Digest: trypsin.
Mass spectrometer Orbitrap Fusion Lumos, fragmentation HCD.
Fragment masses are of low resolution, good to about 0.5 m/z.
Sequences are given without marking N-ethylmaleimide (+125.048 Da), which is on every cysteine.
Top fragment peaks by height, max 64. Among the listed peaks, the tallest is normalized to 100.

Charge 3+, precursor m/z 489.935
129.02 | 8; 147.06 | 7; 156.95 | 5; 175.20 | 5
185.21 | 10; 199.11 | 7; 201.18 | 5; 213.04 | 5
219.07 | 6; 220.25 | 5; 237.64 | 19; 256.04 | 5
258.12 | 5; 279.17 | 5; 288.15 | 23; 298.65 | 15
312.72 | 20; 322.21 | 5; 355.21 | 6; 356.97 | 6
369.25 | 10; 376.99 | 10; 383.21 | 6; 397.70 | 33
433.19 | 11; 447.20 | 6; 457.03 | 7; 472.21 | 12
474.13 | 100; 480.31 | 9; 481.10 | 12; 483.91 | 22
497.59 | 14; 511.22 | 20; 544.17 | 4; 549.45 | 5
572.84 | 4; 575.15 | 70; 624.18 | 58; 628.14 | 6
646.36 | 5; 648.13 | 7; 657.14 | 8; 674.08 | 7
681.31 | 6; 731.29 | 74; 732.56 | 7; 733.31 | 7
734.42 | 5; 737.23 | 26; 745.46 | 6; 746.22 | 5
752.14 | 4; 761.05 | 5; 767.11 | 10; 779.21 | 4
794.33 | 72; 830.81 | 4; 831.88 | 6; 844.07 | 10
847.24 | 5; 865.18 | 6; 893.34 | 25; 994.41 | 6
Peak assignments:
y_3 +SDR 376.99
y_4 +P 474.13
y_4^2+ 237.64
y_5 +T 575.15
y_5^2+ 288.15
y_6 +V 674.08
y_7 +G 731.29
y_8 +L 844.07
b_4 511.22
b_4^2+ 256.04
b_5 +I 624.18
b_5^2+ 312.72
b_6 +L 737.23
b_6^2+ 369.25
b_7 +G 794.33
b_7^2+ 397.70
b_8 +V 893.34
b_8^2+ 447.20
b_9 +T 994.41
b_9^2+ 497.59
y_1-H2O 156.95
y_4-NH3 457.03
y_6-NH3 657.14
parent-H2O^3+ 483.91
Possible identities: {"PRQEILGVTPSDR": "very high"}
PTMs: none
Elemental formula: C62H106N20O21
Monoisotopic mass: 1466.7841 Da
Bonds covered: 7 of 12
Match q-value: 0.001
Measured neutral mass: 1466.783 Da
Stretches of unproven order: P1-E4, S11-R13